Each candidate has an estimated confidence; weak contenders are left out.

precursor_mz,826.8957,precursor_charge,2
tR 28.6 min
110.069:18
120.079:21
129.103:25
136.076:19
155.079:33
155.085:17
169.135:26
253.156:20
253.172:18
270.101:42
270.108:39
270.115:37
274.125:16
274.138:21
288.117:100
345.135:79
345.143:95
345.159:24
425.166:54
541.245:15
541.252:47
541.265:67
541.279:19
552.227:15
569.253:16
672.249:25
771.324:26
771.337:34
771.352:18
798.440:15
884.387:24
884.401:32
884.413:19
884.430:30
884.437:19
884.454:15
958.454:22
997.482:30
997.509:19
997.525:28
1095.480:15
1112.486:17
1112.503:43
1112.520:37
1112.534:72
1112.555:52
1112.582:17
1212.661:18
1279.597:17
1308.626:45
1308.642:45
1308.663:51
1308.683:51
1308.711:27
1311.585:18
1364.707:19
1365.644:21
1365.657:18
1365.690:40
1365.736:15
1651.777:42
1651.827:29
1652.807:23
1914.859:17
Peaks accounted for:
y3	288.117
y4	345.143
y6	541.265
b2	155.079
b5	569.253
b6	672.249
b7	771.324
b8	884.413
b9	997.482
b10	1112.520
b12	1308.642
b13	1365.657
y3-H2O	270.108
b3-H2O	274.125
b5-NH3	552.227
b10-NH3	1095.480
a5	541.252
Imm-H	110.069
Imm-Y	136.076
Possible identities: {"GPHNYCVILDPVGPDG": "almost certain"}
Modifications: none
Chemical formula: C73H109N19O23S
Bonds covered: 9 of 15
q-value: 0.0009
Precursor neutral mass: 1651.777 Da

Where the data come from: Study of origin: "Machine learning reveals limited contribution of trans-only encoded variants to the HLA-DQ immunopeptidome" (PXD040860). This sample is of Homo sapiens origin. Peptides analyzed as is, no protease digest. The spectra were recorded on TripleTOF 5600.